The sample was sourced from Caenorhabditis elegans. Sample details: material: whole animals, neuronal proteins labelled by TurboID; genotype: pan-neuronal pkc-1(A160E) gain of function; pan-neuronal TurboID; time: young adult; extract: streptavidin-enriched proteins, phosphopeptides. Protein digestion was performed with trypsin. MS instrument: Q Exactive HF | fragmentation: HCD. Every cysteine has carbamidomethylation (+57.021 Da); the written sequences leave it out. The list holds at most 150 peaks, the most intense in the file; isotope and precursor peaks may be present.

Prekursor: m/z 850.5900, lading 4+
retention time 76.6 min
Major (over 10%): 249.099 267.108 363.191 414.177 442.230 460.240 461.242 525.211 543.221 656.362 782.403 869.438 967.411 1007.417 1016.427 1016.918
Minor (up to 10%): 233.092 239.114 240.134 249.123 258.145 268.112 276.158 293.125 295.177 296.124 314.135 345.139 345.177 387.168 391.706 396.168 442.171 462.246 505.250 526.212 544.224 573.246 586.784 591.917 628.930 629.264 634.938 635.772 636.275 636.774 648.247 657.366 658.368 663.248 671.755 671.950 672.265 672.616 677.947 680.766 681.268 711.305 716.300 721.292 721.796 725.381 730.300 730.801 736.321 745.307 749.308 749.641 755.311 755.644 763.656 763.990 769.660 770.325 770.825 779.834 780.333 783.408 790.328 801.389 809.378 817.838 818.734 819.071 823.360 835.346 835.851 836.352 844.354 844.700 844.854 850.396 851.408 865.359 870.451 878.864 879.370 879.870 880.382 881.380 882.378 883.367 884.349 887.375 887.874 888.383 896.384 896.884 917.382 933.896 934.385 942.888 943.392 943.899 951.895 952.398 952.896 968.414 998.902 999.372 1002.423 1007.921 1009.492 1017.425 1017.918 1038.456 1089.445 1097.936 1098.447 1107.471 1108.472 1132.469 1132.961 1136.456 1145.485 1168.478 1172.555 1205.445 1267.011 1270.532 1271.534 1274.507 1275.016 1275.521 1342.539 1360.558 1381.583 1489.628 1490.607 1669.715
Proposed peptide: EHFEPEDDHSHVVESQEYS(+79.97)ASGS(+79.97)PVPSEK
ID confidence: 0.95
Could also be: -
Mods: phosphorylation on S19 and phosphorylation on S23
Molecular formula: C138H201N37O60P2
Calculated mass: 3398.3290 Da
Source protein: AO13 ankyrin (unc-44, Q17343)
Taxon: Caenorhabditis elegans
Ion assignments:
m/z 239.11: a2
m/z 249.10: b2-H2O
m/z 258.15: y2-H2O
m/z 267.11: b2
m/z 268.11: b2 13C
m/z 276.16: y2
m/z 296.12: int. PSE-H2O
m/z 314.14: int. PSE
m/z 345.14: int. ESQ
m/z 345.18: y3-H2O
m/z 363.19: y3
m/z 391.71: y8-H3PO4 2+
m/z 396.17: b3-H2O
m/z 414.18: b3
m/z 442.23: y4-H2O
m/z 460.24: y4
m/z 461.24: y4 13C
m/z 462.25: y4 13C2
m/z 525.21: b4-H2O
m/z 526.21: b4-H2O 13C
m/z 543.22: b4
m/z 544.22: b4 13C
m/z 634.94: b16 3+
m/z 635.77: y12-H3PO4 2+
m/z 656.36: y6
m/z 657.37: y6 13C
m/z 658.37: y6 13C2
m/z 671.76: b11-H2O 2+
m/z 677.95: b17 3+
m/z 680.77: b11 2+
m/z 681.27: b11 2+ 13C
m/z 721.29: b12-H2O 2+
m/z 721.80: b12-H2O 2+ 13C
m/z 725.38: y7-H3PO4
m/z 730.30: b12 2+
m/z 730.80: b12 2+ 13C
m/z 755.31: y20 3+
m/z 755.64: y20 3+ 13C
m/z 770.83: b13-H2O 2+
m/z 779.83: b13 2+
m/z 780.33: b13 2+ 13C
m/z 782.40: y8-H3PO4
m/z 783.41: y8-H3PO4 13C
m/z 823.36: y7
m/z 835.35: b14-H2O 2+
m/z 835.85: b14-H2O 2+ 13C
m/z 836.35: b14-H2O 2+ 13C2
m/z 844.35: b14 2+
m/z 844.85: b14 2+ 13C
m/z 869.44: y9-H3PO4
m/z 878.86: b15-H2O 2+
m/z 879.37: b15-H2O 2+ 13C
m/z 879.87: b15-H2O 2+ 13C2
m/z 880.38: y8
m/z 881.38: y8 13C
m/z 882.38: y8 13C2
m/z 884.35: b7
m/z 887.87: b15 2+
m/z 888.38: b15 2+ 13C
m/z 942.89: b16-H2O 2+
m/z 943.39: b16-H2O 2+ 13C
m/z 943.90: b16-H2O 2+ 13C2
m/z 951.90: b16 2+
m/z 952.40: b16 2+ 13C
m/z 952.90: b16 2+ 13C2
m/z 967.41: y9
m/z 968.41: y9 13C
m/z 999.37: b8
m/z 1007.42: b17-H2O 2+
m/z 1007.92: b17-H2O 2+ 13C
m/z 1016.43: b17 2+
m/z 1038.46: y10
m/z 1089.45: b18-NH3 2+
m/z 1097.94: b18 2+
m/z 1098.45: b18 2+ 13C
m/z 1107.47: y11-H3PO4
m/z 1108.47: y11-H3PO4 13C
m/z 1132.47: y20 2+
m/z 1132.96: y20 2+ 13C
m/z 1205.45: y11
m/z 1267.01: y23-H3PO4 2+
m/z 1270.53: y12-H3PO4
m/z 1271.53: y12-H3PO4 13C
m/z 1669.72: b14-H2O